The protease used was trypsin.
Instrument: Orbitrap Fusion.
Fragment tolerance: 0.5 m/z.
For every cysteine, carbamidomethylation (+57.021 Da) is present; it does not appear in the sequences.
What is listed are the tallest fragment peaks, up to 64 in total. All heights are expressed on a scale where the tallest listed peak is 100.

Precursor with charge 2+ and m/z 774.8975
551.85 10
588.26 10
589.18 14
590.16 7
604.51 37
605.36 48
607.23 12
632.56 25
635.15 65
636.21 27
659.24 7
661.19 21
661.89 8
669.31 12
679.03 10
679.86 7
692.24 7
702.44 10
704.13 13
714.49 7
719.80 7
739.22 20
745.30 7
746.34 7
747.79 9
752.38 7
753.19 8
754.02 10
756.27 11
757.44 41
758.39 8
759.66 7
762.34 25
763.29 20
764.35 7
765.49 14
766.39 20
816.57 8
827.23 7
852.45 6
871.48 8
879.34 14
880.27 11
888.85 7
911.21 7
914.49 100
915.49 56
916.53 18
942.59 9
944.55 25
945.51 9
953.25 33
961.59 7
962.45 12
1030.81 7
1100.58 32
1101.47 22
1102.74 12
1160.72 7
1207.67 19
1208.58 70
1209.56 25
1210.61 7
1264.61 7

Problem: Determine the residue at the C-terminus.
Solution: Arginine (R)

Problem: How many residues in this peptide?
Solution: 13 residues in total.

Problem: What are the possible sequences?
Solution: ADVYWPLVMDIAR
Est. probability: 0.99

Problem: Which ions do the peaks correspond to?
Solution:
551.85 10 ?
588.26 10 y5-NH3
589.18 14 ?
590.16 7 ?
604.51 37 ?
605.36 48 y5
607.23 12 a5
632.56 25 y10^2
635.15 65 b5
636.21 27 b5 iso1
659.24 7 ?
661.19 21 ?
661.89 8 ?
669.31 12 ?
679.03 10 ?
679.86 7 ?
692.24 7 ?
702.44 10 ?
704.13 13 ?
714.49 7 b6-H2O
719.80 7 ?
739.22 20 ?
745.30 7 ?
746.34 7 ?
747.79 9 ?
752.38 7 ?
753.19 8 ?
754.02 10 ?
756.27 11 ?
757.44 41 ?
758.39 8 ?
759.66 7 ?
762.34 25 ?
763.29 20 ?
764.35 7 ?
765.49 14 ?
766.39 20 ?
816.57 8 ?
827.23 7 ?
852.45 6 ?
871.48 8 ?
879.34 14 ?
880.27 11 ?
888.85 7 ?
911.21 7 ?
914.49 100 y8
915.49 56 y8 iso1
916.53 18 ?
942.59 9 ?
944.55 25 b8
945.51 9 b8 iso1
953.25 33 ?
961.59 7 ?
962.45 12 ?
1030.81 7 ?
1100.58 32 y9
1101.47 22 y9 iso1
1102.74 12 ?
1160.72 7 ?
1207.67 19 ?
1208.58 70 ?
1209.56 25 ?
1210.61 7 ?
1264.61 7 ?

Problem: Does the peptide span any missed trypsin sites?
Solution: There are none.